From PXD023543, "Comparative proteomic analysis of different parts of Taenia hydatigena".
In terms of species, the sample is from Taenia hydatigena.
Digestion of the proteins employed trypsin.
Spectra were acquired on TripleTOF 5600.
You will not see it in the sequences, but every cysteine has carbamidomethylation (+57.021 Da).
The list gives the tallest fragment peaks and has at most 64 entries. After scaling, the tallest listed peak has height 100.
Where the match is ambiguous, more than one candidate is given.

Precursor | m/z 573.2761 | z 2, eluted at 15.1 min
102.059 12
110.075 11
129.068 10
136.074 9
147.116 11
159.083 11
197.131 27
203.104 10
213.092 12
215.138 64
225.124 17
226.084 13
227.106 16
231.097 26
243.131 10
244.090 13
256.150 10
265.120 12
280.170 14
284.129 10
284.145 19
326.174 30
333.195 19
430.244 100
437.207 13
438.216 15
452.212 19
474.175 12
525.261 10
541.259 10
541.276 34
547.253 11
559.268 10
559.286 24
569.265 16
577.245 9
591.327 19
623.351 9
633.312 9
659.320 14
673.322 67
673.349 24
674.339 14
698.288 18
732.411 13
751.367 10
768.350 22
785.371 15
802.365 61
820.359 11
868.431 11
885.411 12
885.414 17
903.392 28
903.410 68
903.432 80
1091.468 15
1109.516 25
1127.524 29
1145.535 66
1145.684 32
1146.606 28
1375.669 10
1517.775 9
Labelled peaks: y1 = 147.116, int. TE-CO = 203.104, a2 = 215.138, b2-H2O = 225.124, int. TE = 231.097, b2 = 243.131, int. EN = 244.090, b3-H2O = 326.174, y2 = 333.195, y3 = 430.244, y7++ = 452.212, y4-H2O = 541.276, y4 = 559.286, b5-H2O = 569.265, y5 = 673.322, b6-H2O = 698.288, y6 = 802.365, y7-H2O = 885.411, y7 = 903.410, precursor = 1145.535
Ranking:
* ELTENEPWK [0.99]
Share of listed intensity explained: 49% | Backbone bonds with an ion: 7 of 8 | Residues whose order the peaks leave open: E1-L2